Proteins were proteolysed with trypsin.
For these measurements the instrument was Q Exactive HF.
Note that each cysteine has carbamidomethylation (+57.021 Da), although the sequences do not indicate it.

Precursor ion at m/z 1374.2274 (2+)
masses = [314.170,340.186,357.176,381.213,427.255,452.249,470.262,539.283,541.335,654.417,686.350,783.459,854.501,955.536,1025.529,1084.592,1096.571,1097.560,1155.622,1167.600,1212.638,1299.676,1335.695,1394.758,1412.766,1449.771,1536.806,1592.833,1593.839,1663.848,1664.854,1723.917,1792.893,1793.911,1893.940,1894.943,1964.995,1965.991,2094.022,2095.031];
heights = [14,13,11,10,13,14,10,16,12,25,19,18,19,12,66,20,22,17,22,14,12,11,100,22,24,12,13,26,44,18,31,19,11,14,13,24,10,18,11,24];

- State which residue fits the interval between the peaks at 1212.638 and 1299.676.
  The interval measures 87.038 and matches serine (S), residue mass 87.032.

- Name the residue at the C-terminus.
  Residue: lysine (K).

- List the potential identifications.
    VKAELIEATEAGSLPAAAPLEFSAAYK 0.99

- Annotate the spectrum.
  314.170 int(AEL), 340.186 int(PLE), 381.213 y3, 427.255 int(AELI), 452.249 y4, 539.283 y5, 541.335 b5, 654.417 b6, 686.350 y6, 783.459 b7, 854.501 b8, 955.536 b9, 1025.529 y9, 1084.592 b10, 1096.571 y10, 1155.622 b11, 1167.600 y11, 1212.638 b12, 1299.676 b13, 1335.695 y13, 1394.758 b14-H2O, 1412.766 b14, 1592.833 y16, 1593.839 y16 isotope, 1663.848 y17, 1664.854 y17 isotope, 1792.893 y18, 1793.911 y18 isotope, 1893.940 y19, 1894.943 y19 isotope, 1964.995 y20, 1965.991 y20 isotope, 2094.022 y21, 2095.031 y21 isotope

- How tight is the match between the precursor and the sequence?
  Expected m/z 1374.2287; deviation -1.0 ppm.